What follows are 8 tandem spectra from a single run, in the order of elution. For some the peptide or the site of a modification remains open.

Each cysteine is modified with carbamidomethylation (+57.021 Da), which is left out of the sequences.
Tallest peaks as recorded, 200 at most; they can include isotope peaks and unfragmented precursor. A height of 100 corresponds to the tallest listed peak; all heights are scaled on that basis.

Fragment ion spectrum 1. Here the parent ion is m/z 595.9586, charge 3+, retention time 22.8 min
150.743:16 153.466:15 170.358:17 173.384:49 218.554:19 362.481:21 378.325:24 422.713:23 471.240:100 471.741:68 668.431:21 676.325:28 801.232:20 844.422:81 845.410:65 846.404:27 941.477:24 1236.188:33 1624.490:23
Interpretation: no reliable match
Neutral mass: 1784.854 Da

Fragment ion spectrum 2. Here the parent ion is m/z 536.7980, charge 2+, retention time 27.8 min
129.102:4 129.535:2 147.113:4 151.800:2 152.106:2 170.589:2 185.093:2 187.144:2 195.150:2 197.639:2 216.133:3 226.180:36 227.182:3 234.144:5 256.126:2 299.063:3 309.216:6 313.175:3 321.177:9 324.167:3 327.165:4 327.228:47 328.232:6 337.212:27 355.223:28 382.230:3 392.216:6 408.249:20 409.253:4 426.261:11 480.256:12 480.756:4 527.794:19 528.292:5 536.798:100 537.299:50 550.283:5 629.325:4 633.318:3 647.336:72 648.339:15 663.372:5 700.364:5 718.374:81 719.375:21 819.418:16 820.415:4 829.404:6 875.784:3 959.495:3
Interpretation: unknown
Neutral mass: 1071.581 Da

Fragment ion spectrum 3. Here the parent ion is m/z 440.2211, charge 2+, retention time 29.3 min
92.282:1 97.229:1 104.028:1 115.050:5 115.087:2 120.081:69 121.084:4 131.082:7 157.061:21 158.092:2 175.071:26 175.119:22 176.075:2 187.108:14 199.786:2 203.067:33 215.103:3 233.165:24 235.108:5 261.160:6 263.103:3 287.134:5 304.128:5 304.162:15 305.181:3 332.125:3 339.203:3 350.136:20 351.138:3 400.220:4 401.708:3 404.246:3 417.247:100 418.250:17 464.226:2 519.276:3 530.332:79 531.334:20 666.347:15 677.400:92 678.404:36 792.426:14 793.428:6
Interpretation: no peptide assigned
Neutral mass: 878.428 Da

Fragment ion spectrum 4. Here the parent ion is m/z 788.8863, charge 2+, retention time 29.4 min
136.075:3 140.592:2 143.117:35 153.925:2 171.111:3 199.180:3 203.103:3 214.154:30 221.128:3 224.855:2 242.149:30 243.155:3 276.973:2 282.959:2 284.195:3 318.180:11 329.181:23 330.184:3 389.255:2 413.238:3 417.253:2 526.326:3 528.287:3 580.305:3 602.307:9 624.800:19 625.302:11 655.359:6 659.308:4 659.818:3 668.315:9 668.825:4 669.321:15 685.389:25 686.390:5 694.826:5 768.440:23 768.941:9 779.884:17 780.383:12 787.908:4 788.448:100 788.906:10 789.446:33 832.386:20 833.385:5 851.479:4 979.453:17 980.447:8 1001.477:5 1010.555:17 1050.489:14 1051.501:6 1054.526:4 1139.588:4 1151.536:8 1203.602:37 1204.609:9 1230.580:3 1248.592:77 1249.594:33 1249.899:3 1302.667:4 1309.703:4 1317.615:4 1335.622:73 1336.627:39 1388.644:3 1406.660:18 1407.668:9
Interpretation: unknown
Neutral mass: 1575.758 Da

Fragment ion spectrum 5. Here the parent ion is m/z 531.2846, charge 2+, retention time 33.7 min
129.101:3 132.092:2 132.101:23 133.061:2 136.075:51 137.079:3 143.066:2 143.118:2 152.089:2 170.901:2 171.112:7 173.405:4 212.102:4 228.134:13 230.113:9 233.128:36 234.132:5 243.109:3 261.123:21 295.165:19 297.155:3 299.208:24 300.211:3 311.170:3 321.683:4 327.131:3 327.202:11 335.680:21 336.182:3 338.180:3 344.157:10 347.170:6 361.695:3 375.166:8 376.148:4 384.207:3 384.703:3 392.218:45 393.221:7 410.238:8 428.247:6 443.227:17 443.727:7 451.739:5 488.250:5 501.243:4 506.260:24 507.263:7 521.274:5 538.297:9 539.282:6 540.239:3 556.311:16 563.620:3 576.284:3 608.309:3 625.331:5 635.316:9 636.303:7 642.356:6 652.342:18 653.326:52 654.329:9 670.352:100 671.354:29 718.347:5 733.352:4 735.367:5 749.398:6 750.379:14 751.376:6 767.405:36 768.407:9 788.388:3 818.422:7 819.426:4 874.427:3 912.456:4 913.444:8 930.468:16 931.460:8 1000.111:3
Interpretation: no peptide assigned
Neutral mass: 1060.555 Da

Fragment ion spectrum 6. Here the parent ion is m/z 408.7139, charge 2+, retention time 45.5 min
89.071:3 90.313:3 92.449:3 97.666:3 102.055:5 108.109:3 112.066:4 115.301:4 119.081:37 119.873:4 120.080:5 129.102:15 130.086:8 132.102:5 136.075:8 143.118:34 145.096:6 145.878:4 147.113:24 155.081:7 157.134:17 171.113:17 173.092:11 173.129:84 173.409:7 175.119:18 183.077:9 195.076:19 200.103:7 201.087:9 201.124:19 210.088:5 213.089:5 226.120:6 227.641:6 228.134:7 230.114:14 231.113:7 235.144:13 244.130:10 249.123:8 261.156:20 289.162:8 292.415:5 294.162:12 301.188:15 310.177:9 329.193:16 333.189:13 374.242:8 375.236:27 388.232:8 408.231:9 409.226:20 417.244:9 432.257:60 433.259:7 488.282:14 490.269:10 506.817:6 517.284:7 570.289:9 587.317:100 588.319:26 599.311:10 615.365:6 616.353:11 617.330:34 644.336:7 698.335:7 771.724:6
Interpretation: TQPDLSR
ID confidence: low, 50%
Could also be: anything else - low, 50%
Neutral mass: 815.413 Da
Labelled peaks: 587.317 y5; 375.236 y3; 588.319 y5 M+1; 175.119 y1; 230.114 b2; 294.162 y5²⁺; 490.269 y4; 570.289 y5-NH3; 213.089 b2-NH3

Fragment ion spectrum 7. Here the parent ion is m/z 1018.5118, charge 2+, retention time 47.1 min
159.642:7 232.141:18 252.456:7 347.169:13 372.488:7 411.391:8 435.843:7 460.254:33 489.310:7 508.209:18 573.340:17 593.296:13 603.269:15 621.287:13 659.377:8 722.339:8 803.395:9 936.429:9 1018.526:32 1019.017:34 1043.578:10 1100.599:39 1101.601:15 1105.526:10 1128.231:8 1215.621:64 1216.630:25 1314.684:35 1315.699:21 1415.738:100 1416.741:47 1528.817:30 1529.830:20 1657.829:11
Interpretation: no reliable match
Neutral mass: 2035.009 Da

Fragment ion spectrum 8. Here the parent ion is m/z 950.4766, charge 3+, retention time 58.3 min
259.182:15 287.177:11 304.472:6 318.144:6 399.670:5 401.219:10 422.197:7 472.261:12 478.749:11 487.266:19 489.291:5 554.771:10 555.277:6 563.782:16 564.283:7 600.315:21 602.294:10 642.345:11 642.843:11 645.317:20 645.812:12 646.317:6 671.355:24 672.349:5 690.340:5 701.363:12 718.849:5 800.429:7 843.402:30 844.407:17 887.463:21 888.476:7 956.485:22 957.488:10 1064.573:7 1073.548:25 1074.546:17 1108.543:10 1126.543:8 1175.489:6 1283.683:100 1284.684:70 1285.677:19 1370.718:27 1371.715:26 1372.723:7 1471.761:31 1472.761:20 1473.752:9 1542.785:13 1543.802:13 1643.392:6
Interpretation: no confident match
Neutral mass: 2848.408 Da

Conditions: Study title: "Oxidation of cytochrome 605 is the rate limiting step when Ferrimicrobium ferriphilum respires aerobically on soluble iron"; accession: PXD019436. The biological source of the sample is Ferrimicrobium acidiphilum DSM 19497. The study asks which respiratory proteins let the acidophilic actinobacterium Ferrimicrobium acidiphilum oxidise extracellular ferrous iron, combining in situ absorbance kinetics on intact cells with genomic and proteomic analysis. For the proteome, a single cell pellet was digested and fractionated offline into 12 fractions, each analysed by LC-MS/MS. Cells lysed in 1% SDS with sonication, reduced with TCEP, alkylated with iodoacetamide, chloroform-methanol precipitated, trypsin digested, SepPak cleaned, basic reverse phase fractionated into 12 fractions; nano C18 LC on Orbitrap Fusion, DDA HCD. The digestion used trypsin. MS2 spectra: HCD, acquired on Orbitrap Fusion.